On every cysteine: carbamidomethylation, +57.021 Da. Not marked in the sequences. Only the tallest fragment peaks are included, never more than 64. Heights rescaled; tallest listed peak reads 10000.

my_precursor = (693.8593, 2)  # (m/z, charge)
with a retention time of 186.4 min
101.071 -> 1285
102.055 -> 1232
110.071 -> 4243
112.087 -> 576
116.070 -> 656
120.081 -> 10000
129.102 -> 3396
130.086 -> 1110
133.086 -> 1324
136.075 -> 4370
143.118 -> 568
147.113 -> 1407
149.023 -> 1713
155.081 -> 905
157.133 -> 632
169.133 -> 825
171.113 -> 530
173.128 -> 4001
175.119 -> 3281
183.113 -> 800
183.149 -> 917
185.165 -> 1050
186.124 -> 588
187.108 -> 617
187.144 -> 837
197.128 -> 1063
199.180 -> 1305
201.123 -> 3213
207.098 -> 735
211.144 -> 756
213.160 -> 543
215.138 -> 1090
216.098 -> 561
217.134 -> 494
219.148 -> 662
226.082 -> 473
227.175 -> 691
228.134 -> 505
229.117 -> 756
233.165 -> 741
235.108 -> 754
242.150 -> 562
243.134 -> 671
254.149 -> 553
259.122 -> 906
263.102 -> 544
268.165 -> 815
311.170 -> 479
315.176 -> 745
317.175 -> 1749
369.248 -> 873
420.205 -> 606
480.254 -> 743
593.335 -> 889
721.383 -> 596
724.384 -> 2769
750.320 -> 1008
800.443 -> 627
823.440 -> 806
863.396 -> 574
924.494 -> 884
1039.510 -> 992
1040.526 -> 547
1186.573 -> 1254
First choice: SLFDTVMLSAFR (confident)
Mods: none
Calculated mass: 1385.7013 Da
Mass error: +2.0 ppm
Cleavages seen: 8 of 11
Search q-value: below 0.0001
Protein match: Putative steroidogenic acute regulatory protein (A0A3Q0KMQ6)
Protein's organism: Schistosoma mansoni
Order not shown by the fragments: S1-L2, S9-F11
Explained peaks: 112.087 (imm R-NH3), 120.081 (imm F), 173.128 (a2), 175.119 (y1), 183.113 (b2-H2O), 201.123 (b2), 480.254 (y4), 593.335 (y5), 724.384 (y6), 823.440 (y7), 924.494 (y8), 1039.510 (y9), 1186.573 (y10)

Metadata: Biological source: Schistosoma mansoni. The sample: material: male head; time: adult, 45 days after mouse infection; sex: male. The sample was digested using trypsin.